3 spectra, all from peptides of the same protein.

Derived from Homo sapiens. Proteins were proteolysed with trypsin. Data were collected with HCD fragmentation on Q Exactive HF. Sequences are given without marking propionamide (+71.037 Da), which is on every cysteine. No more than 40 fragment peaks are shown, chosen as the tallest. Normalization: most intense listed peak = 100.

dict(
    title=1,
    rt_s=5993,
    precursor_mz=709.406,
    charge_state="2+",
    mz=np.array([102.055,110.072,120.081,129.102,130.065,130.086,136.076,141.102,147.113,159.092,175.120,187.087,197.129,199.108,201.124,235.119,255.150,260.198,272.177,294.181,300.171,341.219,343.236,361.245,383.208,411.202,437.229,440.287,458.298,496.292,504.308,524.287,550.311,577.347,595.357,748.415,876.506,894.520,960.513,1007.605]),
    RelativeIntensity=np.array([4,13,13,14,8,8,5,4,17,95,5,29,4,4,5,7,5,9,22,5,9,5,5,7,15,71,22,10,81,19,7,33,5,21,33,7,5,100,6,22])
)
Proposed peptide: [Gln->pyro-Glu]-QLWIWLHPTLK (almost certain)
Fragment annotation:
894.520	y7
159.092	immonium W
458.298	y4
411.202	b3
595.357	y5
524.287	b4
272.177	internal-LW-CO
437.229	internal-WLH
1007.605	y8
577.347	y5-H2O
496.292	a4
147.113	y1
383.208	a3
129.102	y1-H2O
110.072	immonium H
440.287	y4-H2O
260.198	y2
300.171	internal-LW
130.086	y1-NH3
361.245	y3
504.308	y8²⁺
235.119	internal-HP
960.513	b7
876.506	y7-H2O
550.311	internal-IWLH
343.236	y3-H2O
197.129	a2
199.108	internal-PT

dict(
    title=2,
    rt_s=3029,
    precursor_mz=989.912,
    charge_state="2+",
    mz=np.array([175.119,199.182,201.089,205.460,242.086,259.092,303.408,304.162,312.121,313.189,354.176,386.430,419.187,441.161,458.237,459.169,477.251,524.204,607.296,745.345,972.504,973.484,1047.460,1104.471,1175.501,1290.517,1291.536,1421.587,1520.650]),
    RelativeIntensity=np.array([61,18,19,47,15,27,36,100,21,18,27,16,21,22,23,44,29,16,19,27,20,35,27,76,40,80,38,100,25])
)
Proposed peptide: EAEEVMDAGCQESAGPER (almost certain)
Fragment annotation:
304.162	y2
1421.587	y13
1290.517	y12
1104.471	y10
175.119	y1
459.169	b4
1175.501	y11
745.345	y7
1047.460	y9
259.092	internal-EE
1520.650	y14
458.237	y4
441.161	b4-H2O
312.121	b3-H2O
201.089	b2

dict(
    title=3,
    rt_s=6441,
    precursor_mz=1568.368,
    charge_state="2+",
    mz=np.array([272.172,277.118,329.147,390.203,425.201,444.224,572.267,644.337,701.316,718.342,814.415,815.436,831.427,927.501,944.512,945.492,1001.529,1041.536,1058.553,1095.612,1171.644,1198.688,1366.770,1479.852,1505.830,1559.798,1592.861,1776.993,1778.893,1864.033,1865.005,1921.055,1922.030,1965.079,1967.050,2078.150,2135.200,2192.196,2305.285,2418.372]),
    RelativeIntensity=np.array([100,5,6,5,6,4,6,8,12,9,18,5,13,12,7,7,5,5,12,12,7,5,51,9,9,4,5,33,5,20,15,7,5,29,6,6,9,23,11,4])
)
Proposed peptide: QEAIFELLGGITSPAEIPAGTILGLTVGDPR (highly likely)
Fragment annotation:
272.172	y2
1366.770	y14
1776.993	y18
1965.079	y20
2192.196	y23
1864.033	y19
831.427	b7
701.316	b6-NH3
1058.553	b10
2305.285	y24
718.342	b6
1479.852	y15
2135.200	y22
644.337	y6
944.512	b8
1171.644	b11
572.267	b5-NH3
2078.150	y21
329.147	b3
425.201	b4-NH3
390.203	internal-IFE
1041.536	b10-NH3
277.118	internal-FE
1001.529	b9
1198.688	y12
444.224	y4
2418.372	y25

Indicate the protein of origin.
Ribonucleases P/MRP protein subunit POP1 (POP1, Q99575).

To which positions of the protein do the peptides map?
QLWIWLHPTLK (326-336), QEAIFELLGGITSPAEIPAGTILGLTVGDPR (483-513), EAEEVMDAGCQESAGPER (768-785).

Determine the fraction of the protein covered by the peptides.
60 of 1024 residues; coverage 6%.